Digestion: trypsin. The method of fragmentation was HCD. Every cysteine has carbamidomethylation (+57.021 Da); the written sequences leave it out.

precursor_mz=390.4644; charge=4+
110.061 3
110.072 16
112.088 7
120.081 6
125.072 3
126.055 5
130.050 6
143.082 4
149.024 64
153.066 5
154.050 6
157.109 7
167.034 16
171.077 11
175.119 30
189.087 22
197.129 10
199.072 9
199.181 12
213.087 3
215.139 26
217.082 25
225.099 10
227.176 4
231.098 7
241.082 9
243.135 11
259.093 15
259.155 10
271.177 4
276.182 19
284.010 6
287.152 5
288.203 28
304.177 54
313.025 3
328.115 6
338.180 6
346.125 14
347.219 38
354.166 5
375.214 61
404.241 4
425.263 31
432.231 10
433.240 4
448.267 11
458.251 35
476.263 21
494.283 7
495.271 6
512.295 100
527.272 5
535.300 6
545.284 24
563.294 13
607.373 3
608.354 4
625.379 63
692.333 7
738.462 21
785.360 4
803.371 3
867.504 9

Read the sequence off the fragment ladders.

The precursor ion at m/z 390.4644 carries charge 4+, so its neutral mass is 1557.828 Da.

The y ions, taken from the C-terminus, build up from water plus a proton (19.018):
y1 175.119: +156.101 = R
y2 288.203: +113.084 = L/I
y3 425.263: +137.060 = H
y4 512.295: +87.032 = S
y5 625.379: +113.084 = L/I
y6 738.462: +113.083 = L/I
y7 867.504: +129.042 = E
From the final y ion to the full peptide (MH+): 691.33 = a gap (residues unknown)

b series | from N-terminus | start H+ (1.007):
b2 304.177: +303.170 = a gap, perhaps F + R
b3 375.214: +71.037 = A
b4 476.263: +101.049 = T
b5 563.294: +87.031 = S
b6 692.333: +129.039 = E

Combined: [gap 303.170]ATSEELLSHLR. These steps give only the mass of each gap. Read L as L or I.

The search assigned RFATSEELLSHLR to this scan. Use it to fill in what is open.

The gap of 303.170 is RF, calculated 303.170.
Peptide mass: 1557.826 Da (calculated).

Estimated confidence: near certain
Interpreted peaks:
  175.12 y1+
  288.20 y2+
  425.26 y3+
  512.30 y4+
  625.38 y5+
  738.46 y6+
  867.50 y7+
  304.18 b2+
  375.21 b3+
  476.26 b4+
  563.29 b5+
  692.33 b6+
  157.11 y1-H2O+
  271.18 y2-NH3+
  494.28 y4-H2O+
  495.27 y4-NH3+
  607.37 y5-H2O+
  608.35 y5-NH3+
  287.15 b2-NH3+
  458.25 b4-H2O+
  545.28 b5-H2O+
  803.37 b7-H2O+
  276.18 a2+
  347.22 a3+
  448.27 a4+
  535.30 a5+
  171.08 internal-TS-H2O
  189.09 internal-TS
  199.07 internal-SE-H2O
  199.18 internal-LL-CO
  215.14 internal-EL-CO
  217.08 internal-SE
  225.10 internal-SH
  227.18 internal-LL
  231.10 internal-EE-CO
  241.08 internal-EE-H2O
  243.14 internal-EL
  259.09 internal-EE
  328.12 internal-SEE-H2O
  338.18 internal-LSH
  346.13 internal-SEE
  110.07 immonium H
  112.09 immonium R-NH3
  120.08 immonium F